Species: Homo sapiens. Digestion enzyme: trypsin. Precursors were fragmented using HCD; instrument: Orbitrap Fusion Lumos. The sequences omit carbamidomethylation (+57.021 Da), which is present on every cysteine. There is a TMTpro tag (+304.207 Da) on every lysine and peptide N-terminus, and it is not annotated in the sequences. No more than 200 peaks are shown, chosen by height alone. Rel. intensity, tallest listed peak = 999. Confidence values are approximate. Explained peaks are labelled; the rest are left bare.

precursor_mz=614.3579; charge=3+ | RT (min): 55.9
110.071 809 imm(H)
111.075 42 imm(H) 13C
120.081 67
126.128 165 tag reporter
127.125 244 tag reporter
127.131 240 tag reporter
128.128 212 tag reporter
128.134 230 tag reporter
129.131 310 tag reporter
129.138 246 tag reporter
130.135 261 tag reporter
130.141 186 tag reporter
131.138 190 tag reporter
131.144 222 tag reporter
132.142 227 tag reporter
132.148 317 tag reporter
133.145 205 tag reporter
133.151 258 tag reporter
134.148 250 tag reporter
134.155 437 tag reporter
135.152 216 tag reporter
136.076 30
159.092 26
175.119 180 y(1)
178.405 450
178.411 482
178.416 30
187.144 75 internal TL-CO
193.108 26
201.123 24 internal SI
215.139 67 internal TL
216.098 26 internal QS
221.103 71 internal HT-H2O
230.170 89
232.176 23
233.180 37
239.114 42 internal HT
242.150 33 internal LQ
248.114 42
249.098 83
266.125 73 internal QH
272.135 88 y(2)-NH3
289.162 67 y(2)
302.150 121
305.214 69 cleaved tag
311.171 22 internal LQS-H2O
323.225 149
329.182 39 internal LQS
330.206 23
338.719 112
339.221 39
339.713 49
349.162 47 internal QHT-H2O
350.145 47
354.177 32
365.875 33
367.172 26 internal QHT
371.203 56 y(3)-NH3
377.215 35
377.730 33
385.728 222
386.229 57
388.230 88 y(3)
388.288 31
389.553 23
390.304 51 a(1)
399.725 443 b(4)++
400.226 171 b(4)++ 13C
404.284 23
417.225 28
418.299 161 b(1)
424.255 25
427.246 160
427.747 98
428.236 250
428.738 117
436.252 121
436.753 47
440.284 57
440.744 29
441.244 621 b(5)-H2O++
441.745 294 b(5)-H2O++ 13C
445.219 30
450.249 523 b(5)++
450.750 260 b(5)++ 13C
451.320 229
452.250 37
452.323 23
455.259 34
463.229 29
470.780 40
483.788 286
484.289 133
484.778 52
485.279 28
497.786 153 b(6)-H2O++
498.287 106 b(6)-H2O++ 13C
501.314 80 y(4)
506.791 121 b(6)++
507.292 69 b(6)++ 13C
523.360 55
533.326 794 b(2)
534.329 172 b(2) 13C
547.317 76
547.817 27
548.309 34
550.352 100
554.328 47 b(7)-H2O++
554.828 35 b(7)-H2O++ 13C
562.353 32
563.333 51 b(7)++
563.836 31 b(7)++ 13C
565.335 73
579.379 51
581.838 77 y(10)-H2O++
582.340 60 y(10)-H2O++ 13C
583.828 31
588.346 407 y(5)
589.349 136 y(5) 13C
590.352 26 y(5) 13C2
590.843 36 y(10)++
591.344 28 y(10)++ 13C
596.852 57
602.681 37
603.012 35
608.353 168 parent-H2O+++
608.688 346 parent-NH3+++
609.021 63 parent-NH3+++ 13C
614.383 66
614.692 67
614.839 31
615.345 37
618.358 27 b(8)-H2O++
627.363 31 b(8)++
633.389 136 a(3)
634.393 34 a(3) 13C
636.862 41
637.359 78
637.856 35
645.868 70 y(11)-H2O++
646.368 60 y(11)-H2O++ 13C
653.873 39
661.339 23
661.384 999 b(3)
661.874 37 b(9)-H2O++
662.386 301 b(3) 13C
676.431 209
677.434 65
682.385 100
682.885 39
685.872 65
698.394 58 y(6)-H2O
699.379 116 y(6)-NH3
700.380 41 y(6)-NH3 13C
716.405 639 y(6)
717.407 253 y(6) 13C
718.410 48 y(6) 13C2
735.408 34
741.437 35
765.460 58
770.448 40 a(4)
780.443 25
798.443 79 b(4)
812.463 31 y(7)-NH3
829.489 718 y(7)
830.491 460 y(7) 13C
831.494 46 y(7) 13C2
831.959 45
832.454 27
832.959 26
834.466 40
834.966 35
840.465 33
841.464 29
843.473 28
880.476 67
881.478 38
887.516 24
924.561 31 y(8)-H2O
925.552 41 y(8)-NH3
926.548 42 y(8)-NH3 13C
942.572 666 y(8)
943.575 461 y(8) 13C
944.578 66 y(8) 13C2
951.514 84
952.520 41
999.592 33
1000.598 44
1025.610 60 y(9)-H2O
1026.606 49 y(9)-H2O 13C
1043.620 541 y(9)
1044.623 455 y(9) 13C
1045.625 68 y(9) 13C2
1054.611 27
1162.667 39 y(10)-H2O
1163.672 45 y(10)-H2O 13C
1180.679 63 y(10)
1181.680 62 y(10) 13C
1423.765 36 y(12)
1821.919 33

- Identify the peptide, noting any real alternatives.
  IDQHTLLQSIVNR
Probability: 99%

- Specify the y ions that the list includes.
  y1, y2, y3, y4, y5, y6, y7, y8, y9, y10 and y12.

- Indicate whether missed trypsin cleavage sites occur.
  No site was missed.

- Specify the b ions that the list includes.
  b1, b2, b3, b4, b5, b6, b7 and b8.